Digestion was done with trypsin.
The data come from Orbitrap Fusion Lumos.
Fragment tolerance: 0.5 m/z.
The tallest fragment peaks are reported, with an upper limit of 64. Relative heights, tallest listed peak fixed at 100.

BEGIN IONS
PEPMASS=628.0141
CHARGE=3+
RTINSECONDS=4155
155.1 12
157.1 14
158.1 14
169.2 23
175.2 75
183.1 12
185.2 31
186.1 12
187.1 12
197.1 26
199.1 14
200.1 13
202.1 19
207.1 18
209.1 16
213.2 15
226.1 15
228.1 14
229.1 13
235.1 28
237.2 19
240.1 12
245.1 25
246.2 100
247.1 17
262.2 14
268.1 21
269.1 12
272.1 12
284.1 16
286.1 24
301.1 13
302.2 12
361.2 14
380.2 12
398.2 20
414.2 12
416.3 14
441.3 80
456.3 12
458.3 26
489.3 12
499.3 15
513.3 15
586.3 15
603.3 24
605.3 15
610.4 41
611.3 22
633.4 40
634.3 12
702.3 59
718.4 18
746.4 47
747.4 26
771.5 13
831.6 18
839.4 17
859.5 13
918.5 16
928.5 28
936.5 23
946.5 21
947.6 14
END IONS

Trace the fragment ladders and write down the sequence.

A neutral mass of 1881.020 Da follows from the precursor at m/z 628.0141 with charge 3+.

y ions read from the C-terminal end; the starting point is water plus a proton (19.018):
y1 175.2: +156.2 = R
y2 246.2: +71.0 = A
y3 361.2: +115.0 = D
y4 489.3: +128.1 = K/Q
y5 603.3: +114.0 = N
y6 702.3: +99.0 = V
y7 839.4: +137.1 = H
y8 936.5: +97.1 = P
Remaining mass between the last y ion and MH+: 945.5 = an unread stretch

b series, N-terminal residue first, counted from a proton (1.007):
b2 286.1: +285.1 = a gap consistent with E + R, or V + W
b ion 633.4: +347.3 = an unread stretch
b ion 746.4: +113.0 = L/I
b ion 859.5: +113.1 = L/I
b ion 946.5: +87.0 = S

From these steps alone: [gap 285.1][gap 347.3]LLSPHVN(K/Q)DAR. L = Leu or Ile.

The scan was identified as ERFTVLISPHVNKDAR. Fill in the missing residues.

285.1 Da is ER, whose residues add up to 285.144.
347.3 Da is FTV, whose residues add up to 347.185.
Its calculated mass is 1881.022 Da, and the precursor gives 1881.020.

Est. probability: 99%
Ion assignments: y1-H2O+ = 157.1 | y1-NH3+ = 158.1 | y1+ = 175.2 | y2-H2O+ = 228.1 | y4++ = 245.1 | y2+ = 246.2 | b2-H2O+ or b4++ = 268.1 | b2+ = 286.1 | y3+ = 361.2 | y4+ = 489.3 | y5-NH3+ = 586.3 | y5+ = 603.3 | a5+ = 605.3 | b5+ = 633.4 | b5+ isotope = 634.3 | y6+ = 702.3 | b6+ = 746.4 | b6+ isotope = 747.4 | y7+ = 839.4 | b7+ = 859.5 | b8-H2O+ = 928.5 | y8+ = 936.5 | b8+ = 946.5 | b8+ isotope = 947.6